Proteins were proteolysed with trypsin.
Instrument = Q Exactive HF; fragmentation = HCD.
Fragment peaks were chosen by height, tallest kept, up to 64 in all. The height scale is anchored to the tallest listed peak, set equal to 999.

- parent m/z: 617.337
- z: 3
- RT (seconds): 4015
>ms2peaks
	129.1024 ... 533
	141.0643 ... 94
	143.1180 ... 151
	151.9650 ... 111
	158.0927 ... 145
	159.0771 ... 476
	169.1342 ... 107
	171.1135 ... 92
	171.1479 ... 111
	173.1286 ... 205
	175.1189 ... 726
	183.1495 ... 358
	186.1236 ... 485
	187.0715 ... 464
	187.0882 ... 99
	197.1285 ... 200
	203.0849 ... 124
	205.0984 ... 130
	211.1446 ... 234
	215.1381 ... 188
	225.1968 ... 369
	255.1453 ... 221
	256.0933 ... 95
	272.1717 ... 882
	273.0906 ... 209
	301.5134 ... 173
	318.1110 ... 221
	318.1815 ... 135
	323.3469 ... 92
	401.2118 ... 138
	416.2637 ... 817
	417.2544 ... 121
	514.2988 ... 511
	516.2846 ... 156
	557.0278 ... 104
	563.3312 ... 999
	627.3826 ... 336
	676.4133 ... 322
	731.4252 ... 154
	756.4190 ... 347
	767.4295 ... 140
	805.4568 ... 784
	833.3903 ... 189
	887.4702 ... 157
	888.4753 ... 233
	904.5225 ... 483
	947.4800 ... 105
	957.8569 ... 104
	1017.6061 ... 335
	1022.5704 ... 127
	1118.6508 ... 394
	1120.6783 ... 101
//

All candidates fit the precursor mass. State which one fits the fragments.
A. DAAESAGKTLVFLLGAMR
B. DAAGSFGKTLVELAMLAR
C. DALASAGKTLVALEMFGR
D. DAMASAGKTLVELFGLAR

Answer: D
Matched b and y ions by option: 2 for A, 2 for B, 3 for C and 12 for D.

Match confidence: 0.99
Labelled peaks: 143.1180: internal GL-CO, 158.0927: y1-NH3, 159.0771: a2, 171.1135: internal GL, 175.1189: y1, 186.1236: internal GK, 187.0715: b2, 197.1285: internal TL-H2O, 203.0849: internal AM, 205.0984: internal FG, 215.1381: internal TL, 318.1110: b3, 318.1815: internal LFG, 416.2637: y4, 563.3312: y5, 676.4133: y6, 731.4252: y14^2, 805.4568: y7, 833.3903: b9, 904.5225: y8, 1017.6061: y9, 1118.6508: y10